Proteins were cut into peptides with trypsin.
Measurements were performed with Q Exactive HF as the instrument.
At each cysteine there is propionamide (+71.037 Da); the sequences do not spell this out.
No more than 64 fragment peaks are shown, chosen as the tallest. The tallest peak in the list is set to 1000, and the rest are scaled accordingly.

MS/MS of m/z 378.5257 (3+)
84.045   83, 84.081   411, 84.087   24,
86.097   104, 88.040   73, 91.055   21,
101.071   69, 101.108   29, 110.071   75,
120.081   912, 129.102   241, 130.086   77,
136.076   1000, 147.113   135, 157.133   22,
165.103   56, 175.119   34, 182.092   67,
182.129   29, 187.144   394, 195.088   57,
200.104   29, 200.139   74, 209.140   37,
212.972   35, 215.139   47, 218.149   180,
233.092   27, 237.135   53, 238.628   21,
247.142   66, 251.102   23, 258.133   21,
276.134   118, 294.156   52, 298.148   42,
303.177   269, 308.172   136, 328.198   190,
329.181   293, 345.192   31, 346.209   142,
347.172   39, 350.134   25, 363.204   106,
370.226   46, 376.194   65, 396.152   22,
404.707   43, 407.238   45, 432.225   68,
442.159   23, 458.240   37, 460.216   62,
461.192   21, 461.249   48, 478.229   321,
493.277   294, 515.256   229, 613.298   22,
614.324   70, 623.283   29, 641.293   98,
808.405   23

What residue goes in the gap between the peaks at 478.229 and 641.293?
Gap of 163.064 observed, consistent with residue mass 163.063 for tyrosine (Y).

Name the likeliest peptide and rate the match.
KAYDYFQAK [near certain, 99%]

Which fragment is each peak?
84.045 immonium Q-NH3 | 84.081 immonium K-NH3 | 88.040 immonium D | 101.071 immonium Q | 101.108 a1 | 120.081 immonium F | 129.102 y1-H2O | 130.086 y1-NH3 | 136.076 immonium Y | 147.113 y1 | 182.129 b2-H2O | 200.104 internal QA | 200.139 b2 | 218.149 y2 | 238.628 y4-NH3^2 | 247.142 y4^2 | 276.134 internal FQ | 328.198 y3-H2O | 329.181 y3-NH3 | 345.192 b3-H2O | 346.209 y3 | 347.172 internal FQA | 350.134 internal AYD | 363.204 b3 | 442.159 internal YDY | 460.216 b4-H2O | 478.229 b4 | 493.277 y4 | 613.298 a5 | 623.283 b5-H2O | 641.293 b5

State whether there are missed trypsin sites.
1; cleavage was missed after K1.